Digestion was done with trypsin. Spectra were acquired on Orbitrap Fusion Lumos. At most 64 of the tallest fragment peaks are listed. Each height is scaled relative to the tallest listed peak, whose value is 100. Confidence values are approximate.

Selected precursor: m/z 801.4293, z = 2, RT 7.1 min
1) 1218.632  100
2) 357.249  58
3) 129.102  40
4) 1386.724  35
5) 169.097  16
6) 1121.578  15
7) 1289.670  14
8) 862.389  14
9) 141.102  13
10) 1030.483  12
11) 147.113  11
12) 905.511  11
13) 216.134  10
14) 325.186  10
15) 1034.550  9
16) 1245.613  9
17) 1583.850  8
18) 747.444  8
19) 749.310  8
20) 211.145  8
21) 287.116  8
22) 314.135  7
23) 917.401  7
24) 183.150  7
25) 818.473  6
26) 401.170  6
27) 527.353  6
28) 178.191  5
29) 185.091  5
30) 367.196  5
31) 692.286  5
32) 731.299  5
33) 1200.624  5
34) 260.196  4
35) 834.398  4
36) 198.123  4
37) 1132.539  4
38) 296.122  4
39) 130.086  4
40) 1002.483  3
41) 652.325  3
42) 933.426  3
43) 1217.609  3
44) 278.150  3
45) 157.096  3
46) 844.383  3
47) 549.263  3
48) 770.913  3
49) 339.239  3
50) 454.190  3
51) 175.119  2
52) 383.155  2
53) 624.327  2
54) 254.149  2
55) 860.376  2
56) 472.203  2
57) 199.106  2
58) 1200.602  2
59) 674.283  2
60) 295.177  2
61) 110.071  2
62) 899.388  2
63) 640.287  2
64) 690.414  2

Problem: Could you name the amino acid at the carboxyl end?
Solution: Lysine, symbol K.

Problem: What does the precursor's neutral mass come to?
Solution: First m/z − 1.00728, then × 2: 1600.844 Da.

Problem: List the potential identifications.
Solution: SKPAPSESAGYGIPLK (99%)

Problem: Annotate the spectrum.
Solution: 129.102: y1-H2O, 130.086: y1-NH3, 141.102: internal PA-CO, 147.113: y1, 157.096: internal PS-CO, 169.097: internal PA, 183.150: internal IP-CO, 185.091: internal PS, 198.123: b2-H2O, 199.106: b2-NH3, 211.145: internal IP, 216.134: b2, 260.196: y2, 295.177: b3-H2O, 296.122: internal PSE-H2O, 314.135: internal PSE, 339.239: y3-H2O, 357.249: y3, 367.196: b4-NH3, 472.203: internal PSESA, 527.353: y5, 690.414: y6, 747.444: y7, 818.473: y8, 905.511: y9, 1034.550: y10, 1121.578: y11, 1200.624: y12-H2O, 1217.609: a13, 1218.632: y12, 1245.613: b13, 1289.670: y13, 1386.724: y14

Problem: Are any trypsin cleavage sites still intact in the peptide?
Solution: None.

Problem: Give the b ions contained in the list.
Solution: b2 and b13.

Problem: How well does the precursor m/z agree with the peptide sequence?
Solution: The computed m/z is 801.4303; the error is therefore -1.3 ppm.

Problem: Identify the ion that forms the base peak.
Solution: The peak at m/z 1218.632 comes from y12, that is, the last 12 residues (PSESAGYGIPLK), charge 1+.